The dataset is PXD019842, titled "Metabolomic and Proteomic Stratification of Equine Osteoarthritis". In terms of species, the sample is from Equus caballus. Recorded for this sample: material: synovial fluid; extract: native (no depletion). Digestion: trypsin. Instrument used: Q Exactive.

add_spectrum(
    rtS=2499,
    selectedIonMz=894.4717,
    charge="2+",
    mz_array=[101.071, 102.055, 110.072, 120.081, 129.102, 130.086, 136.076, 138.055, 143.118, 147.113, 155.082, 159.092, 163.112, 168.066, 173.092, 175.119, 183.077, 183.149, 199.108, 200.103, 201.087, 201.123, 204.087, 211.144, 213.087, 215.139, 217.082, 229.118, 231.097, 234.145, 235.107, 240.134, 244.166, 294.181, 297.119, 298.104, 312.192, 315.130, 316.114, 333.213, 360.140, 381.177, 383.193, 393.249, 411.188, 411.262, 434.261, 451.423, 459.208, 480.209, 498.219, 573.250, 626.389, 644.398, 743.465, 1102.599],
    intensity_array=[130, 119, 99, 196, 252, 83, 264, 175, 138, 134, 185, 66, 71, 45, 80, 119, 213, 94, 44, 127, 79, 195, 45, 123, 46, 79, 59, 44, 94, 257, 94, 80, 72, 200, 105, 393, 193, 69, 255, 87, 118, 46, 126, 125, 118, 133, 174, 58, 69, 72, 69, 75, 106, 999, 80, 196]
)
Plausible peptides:
- Q[Deamidated]ADLSGITEEVPLTVSK - probable, 95%
Chemical formula: C77H130N18O30; Error: +4.9 ppm; Share of listed intensity explained: 66%; Backbone bonds with an ion: 10 of 16; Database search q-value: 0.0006
Explained peaks: a1 at 102.055 | y1-H2O at 129.102 | y1-NH3 at 130.086 | y1 at 147.113 | a2 at 173.092 | b2-H2O at 183.077 | PL-CO internal at 183.149 | b2 at 201.087 | LS internal at 201.123 | PL internal at 211.144 | TE-H2O internal at 213.087 | IT internal at 215.139 | DL internal at 229.118 | TE internal at 231.097 | y2 at 234.145 | PLT-H2O internal at 294.181 | b3-H2O at 298.104 | PLT internal at 312.192 | b3 at 316.114 | y3 at 333.213 | TEE internal at 360.140 | b4-H2O at 411.188 | VPLT internal at 411.262 | y4 at 434.261 | TEEV internal at 459.208 | b5-H2O at 498.219 | b6 at 573.250 | y6-H2O at 626.389 | y6 at 644.398 | y7 at 743.465 | y10 at 1102.599